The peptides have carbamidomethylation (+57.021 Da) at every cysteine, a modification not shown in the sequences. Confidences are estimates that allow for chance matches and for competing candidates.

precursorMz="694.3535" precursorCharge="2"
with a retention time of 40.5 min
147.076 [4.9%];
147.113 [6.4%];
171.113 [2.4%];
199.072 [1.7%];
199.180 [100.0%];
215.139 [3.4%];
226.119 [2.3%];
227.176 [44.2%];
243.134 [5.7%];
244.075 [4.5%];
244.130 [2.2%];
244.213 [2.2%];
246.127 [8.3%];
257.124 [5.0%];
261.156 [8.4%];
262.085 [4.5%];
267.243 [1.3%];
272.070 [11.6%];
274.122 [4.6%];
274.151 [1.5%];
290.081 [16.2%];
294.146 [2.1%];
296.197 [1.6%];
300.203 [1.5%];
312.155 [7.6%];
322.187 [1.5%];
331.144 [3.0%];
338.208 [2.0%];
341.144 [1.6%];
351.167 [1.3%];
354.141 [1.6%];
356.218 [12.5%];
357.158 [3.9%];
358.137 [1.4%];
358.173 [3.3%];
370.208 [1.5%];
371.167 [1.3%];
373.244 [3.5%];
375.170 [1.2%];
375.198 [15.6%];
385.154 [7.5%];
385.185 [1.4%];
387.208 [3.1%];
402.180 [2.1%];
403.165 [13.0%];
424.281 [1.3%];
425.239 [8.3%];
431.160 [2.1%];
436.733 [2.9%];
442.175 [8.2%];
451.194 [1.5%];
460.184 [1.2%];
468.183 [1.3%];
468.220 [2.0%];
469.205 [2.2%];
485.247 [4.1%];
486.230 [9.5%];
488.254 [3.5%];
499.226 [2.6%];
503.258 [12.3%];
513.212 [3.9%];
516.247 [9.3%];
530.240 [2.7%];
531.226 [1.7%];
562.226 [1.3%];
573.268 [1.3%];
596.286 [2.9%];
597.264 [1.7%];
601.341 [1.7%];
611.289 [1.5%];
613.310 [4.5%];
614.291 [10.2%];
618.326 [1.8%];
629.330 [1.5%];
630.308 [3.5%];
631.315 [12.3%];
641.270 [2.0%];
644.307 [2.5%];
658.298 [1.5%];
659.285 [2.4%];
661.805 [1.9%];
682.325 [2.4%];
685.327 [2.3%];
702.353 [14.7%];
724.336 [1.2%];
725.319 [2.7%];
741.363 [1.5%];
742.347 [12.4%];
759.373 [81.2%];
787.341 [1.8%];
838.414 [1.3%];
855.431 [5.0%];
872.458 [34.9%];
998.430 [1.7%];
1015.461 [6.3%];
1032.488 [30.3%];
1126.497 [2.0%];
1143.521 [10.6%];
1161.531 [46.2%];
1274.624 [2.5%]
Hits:
* LIECLGAQQNNK, probability 99%
Precursor error: -0.1 ppm
Explained intensity: 82%
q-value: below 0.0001
Protein's organism: Entamoeba histolytica
Observed mass: 1386.692 Da
Order not fixed by the main ion series: none
Annotated peaks:
mz,ion
199.18,a2
759.37,y7
1161.53,y10
227.18,b2
872.46,y8
1032.49,y9
290.08,EC internal
375.20,y3
702.35,y6
403.17,IEC internal
356.22,b3
742.35,y7-NH3
503.26,y4
631.32,y5
272.07,EC-H2O internal
1143.52,y10-H2O
614.29,y5-NH3
486.23,y4-NH3
516.25,b4
261.16,y2
246.13,CL-CO internal
385.15,IEC-H2O internal
147.11,y1
1015.46,y9-NH3
243.13,IE internal
257.12,QQ internal
855.43,y8-NH3
274.12,CL internal
262.09,EC-CO internal
485.25,y4-H2O
488.25,a4
215.14,IE-CO internal
358.17,y3-NH3
331.14,CLG internal
436.73,y8++
1274.62,y11
171.11,LG internal
685.33,y6-NH3
244.13,y2-NH3
402.18,CLGA internal
338.21,b3-H2O
601.34,a5
370.21,LGAQ internal
629.33,b5
385.19,GAQQ internal
371.17,QQN internal
460.18,ECLG internal

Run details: The sample material stems from Entamoeba histolytica HM-1:IMSS. Conditions of this sample: strain: HM-1:IMSS; material: trophozoites; genotype: HA-EhRacM overexpression; treatment: DSP crosslinking; medium: BIS medium; extract: anti-HA co-immunoprecipitation eluate. The digesting enzyme was trypsin. Note that the instrument was Orbitrap Fusion Lumos.